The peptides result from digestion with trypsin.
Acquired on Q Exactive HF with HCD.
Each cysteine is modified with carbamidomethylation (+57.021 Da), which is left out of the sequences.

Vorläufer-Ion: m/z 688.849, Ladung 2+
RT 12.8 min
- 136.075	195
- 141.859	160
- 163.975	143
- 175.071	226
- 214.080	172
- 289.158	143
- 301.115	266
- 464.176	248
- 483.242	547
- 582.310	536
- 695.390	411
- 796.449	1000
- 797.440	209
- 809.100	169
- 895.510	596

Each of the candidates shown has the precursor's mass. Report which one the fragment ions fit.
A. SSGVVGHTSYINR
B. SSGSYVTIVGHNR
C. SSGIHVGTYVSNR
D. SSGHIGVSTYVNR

B, i.e. SSGSYVTIVGHNR. How many b and y ions match? 2 for A, 7 for B, 2 for C and 2 for D.

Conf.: very high, 99%
Interpreted peaks: 289.158 y2 | 483.242 y4 | 582.310 y5 | 695.390 y6 | 796.449 y7 | 895.510 y8 | 175.071 b2 | 214.080 b3-H2O | 301.115 b4-H2O | 464.176 b5-H2O | 136.075 imm(Y)